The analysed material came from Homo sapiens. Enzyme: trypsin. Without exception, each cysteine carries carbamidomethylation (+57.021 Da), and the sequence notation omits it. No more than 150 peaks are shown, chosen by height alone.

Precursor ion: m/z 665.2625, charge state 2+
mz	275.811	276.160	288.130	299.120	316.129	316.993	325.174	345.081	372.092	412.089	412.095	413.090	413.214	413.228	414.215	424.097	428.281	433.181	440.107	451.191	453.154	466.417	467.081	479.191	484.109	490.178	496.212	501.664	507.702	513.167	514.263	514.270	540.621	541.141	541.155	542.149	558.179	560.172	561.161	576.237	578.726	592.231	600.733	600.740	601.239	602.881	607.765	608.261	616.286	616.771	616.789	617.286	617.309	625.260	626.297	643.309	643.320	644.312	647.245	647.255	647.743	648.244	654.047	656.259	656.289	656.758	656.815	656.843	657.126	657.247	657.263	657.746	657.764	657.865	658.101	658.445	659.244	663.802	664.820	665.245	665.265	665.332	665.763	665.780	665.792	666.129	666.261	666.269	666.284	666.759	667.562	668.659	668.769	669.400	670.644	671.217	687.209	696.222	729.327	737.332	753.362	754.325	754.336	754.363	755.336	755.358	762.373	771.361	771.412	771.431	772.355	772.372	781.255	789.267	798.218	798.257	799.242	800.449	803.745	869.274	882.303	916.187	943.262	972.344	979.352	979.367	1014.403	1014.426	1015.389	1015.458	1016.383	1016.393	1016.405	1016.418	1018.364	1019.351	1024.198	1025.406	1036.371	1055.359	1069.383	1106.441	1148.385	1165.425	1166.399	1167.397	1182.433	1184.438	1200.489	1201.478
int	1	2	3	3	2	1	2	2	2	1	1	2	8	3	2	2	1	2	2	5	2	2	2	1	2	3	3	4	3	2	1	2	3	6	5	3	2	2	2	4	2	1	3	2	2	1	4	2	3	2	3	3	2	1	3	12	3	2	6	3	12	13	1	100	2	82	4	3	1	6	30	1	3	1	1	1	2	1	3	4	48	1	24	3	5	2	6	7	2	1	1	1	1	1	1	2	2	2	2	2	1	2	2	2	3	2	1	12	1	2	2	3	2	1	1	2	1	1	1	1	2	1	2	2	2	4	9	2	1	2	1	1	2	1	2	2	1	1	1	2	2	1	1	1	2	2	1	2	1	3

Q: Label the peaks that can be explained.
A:
y2: 276.160
a2: 288.130
b2: 316.129
y3: 413.214
y3+i: 414.215
int QETH: 496.212
y7(2+): 507.702
y4: 514.263
b3-H2O: 541.155
int WY(ph)Q: 558.179
y8-NH3(2+): 592.231
y8(2+): 600.740
y8(2+)+i: 601.239
y5: 643.309
y5+i: 644.312
precursor-H2O(2+): 656.259
precursor-H2O(2+)+i: 656.758
precursor(2+): 665.265
precursor(2+)+i: 665.763
b4: 687.209
y6-H2O: 753.362
y6-NH3: 754.336
y6: 771.361
b5-H2O: 798.257
b5-NH3: 799.242
y7: 1014.403
b7-H2O: 1036.371
b8-NH3: 1166.399
b8-NH3+i: 1167.397
y8: 1200.489

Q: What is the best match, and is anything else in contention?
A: EWY(ph)QETHEK (99%)

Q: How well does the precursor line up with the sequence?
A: Error +2.3 ppm vs. calculated m/z 665.2610.